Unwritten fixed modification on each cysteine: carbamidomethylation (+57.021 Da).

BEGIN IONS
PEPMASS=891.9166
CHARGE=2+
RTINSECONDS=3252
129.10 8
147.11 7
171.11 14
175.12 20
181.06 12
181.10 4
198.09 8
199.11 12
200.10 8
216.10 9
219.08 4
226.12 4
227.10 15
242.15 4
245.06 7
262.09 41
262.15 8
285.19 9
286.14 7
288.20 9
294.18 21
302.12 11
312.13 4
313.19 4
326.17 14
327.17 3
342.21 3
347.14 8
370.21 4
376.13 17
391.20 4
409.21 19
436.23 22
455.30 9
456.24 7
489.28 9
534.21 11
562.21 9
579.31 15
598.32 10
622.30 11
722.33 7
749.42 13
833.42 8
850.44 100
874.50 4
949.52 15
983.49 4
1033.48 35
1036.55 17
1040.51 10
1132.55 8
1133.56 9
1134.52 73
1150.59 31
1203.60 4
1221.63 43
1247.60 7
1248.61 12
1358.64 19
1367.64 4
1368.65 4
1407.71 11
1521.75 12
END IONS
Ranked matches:
#1 NM(+15.99)NWANSVPTYQVSR: secure
Chemical formula: C76H115N23O25S | Monoisotopic mass: 1781.8155 Da | Precursor mass error: +1.8 ppm | Matched intensity: 46% | Bond coverage: 9 of 14 | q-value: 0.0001 | Source protein: 2-oxoacid dehydrogenase acyltransferase catalytic domain-containing protein (PANT1444_LOCUS6240, A0A7S0ECH2) | Position in protein: 43-57 | Measured neutral mass: 1781.819 Da | Residues the ladder does not order: N1-M2, S7-V8, P9-Y11, Q12-V13
Peak assignments:
internal PT-CO: 171.11
y1+: 175.12
internal PT-H2O: 181.10
b2-CH4SO+: 198.09
internal PT: 199.11
b2-NH3+: 245.06
b2+: 262.09
y2+: 262.15
b3-CH4SO+: 312.13
b3+: 376.13
internal YQV: 391.20
y4+: 489.28
a4+: 534.21
b4+: 562.21
y7-NH3+: 833.42
y7+: 850.44
y9+: 1036.55
y10-NH3+: 1133.56
y10+: 1150.59
y11+: 1221.63
y12+: 1407.71
y13+: 1521.75

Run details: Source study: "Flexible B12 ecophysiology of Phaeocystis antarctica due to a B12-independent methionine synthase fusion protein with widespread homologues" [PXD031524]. Organism of origin: Phaeocystis antarctica. The study examines how the Antarctic haptophyte Phaeocystis antarctica responds to a matrix of iron and vitamin B12 conditions, testing whether it requires B12. Cultures were analysed by label-free shotgun proteomics with proteogenomics, which detected a B12-independent methionine synthase fusion protein (MetE-fusion). For digestion, trypsin was used. Analysis was carried out on Q Exactive.